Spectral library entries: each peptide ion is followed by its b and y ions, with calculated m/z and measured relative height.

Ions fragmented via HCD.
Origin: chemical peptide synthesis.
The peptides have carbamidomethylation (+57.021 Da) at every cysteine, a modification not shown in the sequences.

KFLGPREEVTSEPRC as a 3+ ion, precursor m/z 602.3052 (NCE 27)
179.048 : 30 <y1>
276.171 : 72 <b2>
375.166 : 17 <y6²⁺>
389.255 : 36 <b3>
414.740 : 7 <b7²⁺>
432.202 : 277 <y3>
446.276 : 9 <b4>
479.261 : 34 <b8²⁺>
528.795 : 60 <b9²⁺>
561.245 : 24 <y4>
579.319 : 49 <b10²⁺>
622.835 : 26 <b11²⁺>
648.277 : 73 <y5>
680.320 : 62 <y11²⁺>
687.357 : 146 <b12²⁺>
708.830 : 362 <y12²⁺>
749.325 : 77 <y6>
765.372 : 825 <y13²⁺>
813.934 : 11 <b14²⁺>
838.907 : 999 <y14²⁺>
848.393 : 22 <y7>
957.515 : 9 <b8>
977.436 : 8 <y8>
1056.584 : 18 <b9>
1157.631 : 8 <b10>

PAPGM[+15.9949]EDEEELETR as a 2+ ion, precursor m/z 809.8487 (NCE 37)
169.097 : 692 <b2>
175.119 : 999 <y1>
276.167 : 758 <y2>
405.209 : 217 <y3>
518.293 : 258 <y4>
725.804 : 415 <y12²⁺>
776.378 : 239 <y6>
905.421 : 480 <y7>
1020.448 : 618 <y8>
1149.491 : 400 <y9>

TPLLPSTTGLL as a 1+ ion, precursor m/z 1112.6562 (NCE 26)
199.108 : 12 <b2>
312.192 : 166 <b3>
403.255 : 11 <y4>
425.276 : 203 <b4>
504.303 : 43 <y5>
522.329 : 21 <b5>
609.361 : 57 <b6>
688.388 : 999 <y7>
710.408 : 59 <b7>
801.472 : 166 <y8>
811.456 : 67 <b8>
868.477 : 79 <b9>
914.556 : 16 <y9>
981.562 : 224 <b10>
1011.608 : 35 <y10>

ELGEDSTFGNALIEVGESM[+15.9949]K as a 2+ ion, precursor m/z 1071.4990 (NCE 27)
147.113 : 45 <y1>
243.134 : 86 <b2>
294.148 : 74 <y2>
300.155 : 78 <b3>
381.180 : 255 <y3>
429.198 : 84 <b4>
510.223 : 104 <y4>
544.225 : 97 <b5>
567.244 : 999 <y5>
631.257 : 43 <b6>
666.313 : 431 <y6>
795.355 : 802 <y7>
879.373 : 78 <b8>
908.439 : 418 <y8>
936.395 : 54 <b9>
950.436 : 36 <y18²⁺>
1021.523 : 352 <y9>
1050.438 : 43 <b10>
1092.561 : 180 <y10>
1121.475 : 114 <b11>
1206.604 : 138 <y11>
1234.559 : 60 <b12>
1263.625 : 568 <y12>
1410.693 : 295 <y13>
1511.741 : 115 <y14>
1598.773 : 72 <y15>
1713.800 : 45 <y16>